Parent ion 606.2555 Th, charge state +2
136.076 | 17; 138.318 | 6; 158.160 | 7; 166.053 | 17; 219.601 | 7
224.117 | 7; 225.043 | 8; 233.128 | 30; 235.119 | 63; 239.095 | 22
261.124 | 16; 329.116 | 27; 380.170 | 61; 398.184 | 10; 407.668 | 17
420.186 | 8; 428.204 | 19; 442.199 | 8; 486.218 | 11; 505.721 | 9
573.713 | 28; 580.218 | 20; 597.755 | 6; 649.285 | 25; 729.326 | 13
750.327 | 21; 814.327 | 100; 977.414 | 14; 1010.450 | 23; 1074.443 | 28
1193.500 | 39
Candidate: HPYPHNHYM(ox) (prob. 0.99)
Mods: oxidation on M9
Theoretical neutral mass: 1210.4978 Da
Explained intensity: 72%
Bonds covered: 6 of 8
Organism: Homo sapiens
Precursor neutral mass: 1210.496 Da
Order not fixed by the main ion series: P4-H5, N6-H7
Interpreted peaks: 166.053 y1, 329.116 y2, 580.218 y4, 814.327 y6, 407.668 y6(2+), 1074.443 y8, 235.119 b2, 398.184 b3, 442.199 b7(2+), 750.327 y6-CH4SO, 1010.450 y8-CH4SO, 380.170 b3-H2O, 233.128 internal PY-CO, 261.124 internal PY, 486.218 internal PHNH, 649.285 internal PHNHY, 136.076 Y immonium

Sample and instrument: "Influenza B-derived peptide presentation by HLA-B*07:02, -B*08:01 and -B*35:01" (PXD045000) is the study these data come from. Biological source: Homo sapiens. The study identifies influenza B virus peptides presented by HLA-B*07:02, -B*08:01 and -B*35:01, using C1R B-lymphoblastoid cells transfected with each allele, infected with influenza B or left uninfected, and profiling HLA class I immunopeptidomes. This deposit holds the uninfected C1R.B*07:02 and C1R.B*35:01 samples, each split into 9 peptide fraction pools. Experimental condition: strain: C1R.B*35:01; material: B-lymphoblastoid cells; genotype: transfected with HLA-B*35:01; treatment: uninfected; extract: HLA class I peptides immunopurified with W6/32 antibody; fraction: pool 9. Note that the peptides were measured with no protease digestion. The mass spectrometer used for acquisition was Q Exactive.